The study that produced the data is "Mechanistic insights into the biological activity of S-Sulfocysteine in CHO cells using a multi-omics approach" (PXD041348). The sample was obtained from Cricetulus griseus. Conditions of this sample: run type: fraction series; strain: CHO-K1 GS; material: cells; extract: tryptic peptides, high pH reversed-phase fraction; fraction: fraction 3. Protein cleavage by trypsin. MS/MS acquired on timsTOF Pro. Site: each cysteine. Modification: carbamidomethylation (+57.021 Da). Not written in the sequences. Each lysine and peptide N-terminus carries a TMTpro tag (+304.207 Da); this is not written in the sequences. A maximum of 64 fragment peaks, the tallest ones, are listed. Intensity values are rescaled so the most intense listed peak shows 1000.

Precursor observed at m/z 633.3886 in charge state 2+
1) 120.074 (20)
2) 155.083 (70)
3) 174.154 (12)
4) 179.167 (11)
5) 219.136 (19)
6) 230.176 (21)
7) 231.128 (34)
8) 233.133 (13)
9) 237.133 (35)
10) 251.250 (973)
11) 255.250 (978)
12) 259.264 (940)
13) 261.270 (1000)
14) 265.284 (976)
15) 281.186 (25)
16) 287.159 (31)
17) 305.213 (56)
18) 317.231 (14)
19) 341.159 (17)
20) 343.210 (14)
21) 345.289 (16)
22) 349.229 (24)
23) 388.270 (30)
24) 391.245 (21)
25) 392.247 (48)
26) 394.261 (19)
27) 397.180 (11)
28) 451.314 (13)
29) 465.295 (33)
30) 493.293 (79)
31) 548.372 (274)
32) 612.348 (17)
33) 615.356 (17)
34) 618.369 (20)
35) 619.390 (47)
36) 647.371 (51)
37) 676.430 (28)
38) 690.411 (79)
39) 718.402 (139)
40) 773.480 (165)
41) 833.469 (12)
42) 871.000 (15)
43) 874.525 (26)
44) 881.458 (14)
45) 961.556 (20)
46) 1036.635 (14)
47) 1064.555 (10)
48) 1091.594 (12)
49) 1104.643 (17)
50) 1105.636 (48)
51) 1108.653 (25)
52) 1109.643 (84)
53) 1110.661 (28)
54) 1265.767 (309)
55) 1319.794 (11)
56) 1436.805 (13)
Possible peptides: {"STPGAPK": "probable"}
Modifications: only the fixed ones
Measured neutral mass: 1264.763 Da
What each peak is:
1) 120.074 (20) = none
2) 155.083 (70) = none
3) 174.154 (12) = none
4) 179.167 (11) = none
5) 219.136 (19) = none
6) 230.176 (21) = none
7) 231.128 (34) = none
8) 233.133 (13) = none
9) 237.133 (35) = none
10) 251.250 (973) = none
11) 255.250 (978) = none
12) 259.264 (940) = none
13) 261.270 (1000) = none
14) 265.284 (976) = none
15) 281.186 (25) = none
16) 287.159 (31) = none
17) 305.213 (56) = whole tag
18) 317.231 (14) = none
19) 341.159 (17) = none
20) 343.210 (14) = none
21) 345.289 (16) = none
22) 349.229 (24) = none
23) 388.270 (30) = none
24) 391.245 (21) = none
25) 392.247 (48) = b1+
26) 394.261 (19) = none
27) 397.180 (11) = none
28) 451.314 (13) = y1+
29) 465.295 (33) = a2+
30) 493.293 (79) = b2+
31) 548.372 (274) = y2+
32) 612.348 (17) = none
33) 615.356 (17) = none
34) 618.369 (20) = none
35) 619.390 (47) = none
36) 647.371 (51) = b4+
37) 676.430 (28) = y4+
38) 690.411 (79) = a5+
39) 718.402 (139) = b5+
40) 773.480 (165) = y5+
41) 833.469 (12) = none
42) 871.000 (15) = none
43) 874.525 (26) = y6+
44) 881.458 (14) = none
45) 961.556 (20) = none
46) 1036.635 (14) = none
47) 1064.555 (10) = none
48) 1091.594 (12) = none
49) 1104.643 (17) = none
50) 1105.636 (48) = none
51) 1108.653 (25) = none
52) 1109.643 (84) = none
53) 1110.661 (28) = none
54) 1265.767 (309) = precursor+
55) 1319.794 (11) = none
56) 1436.805 (13) = none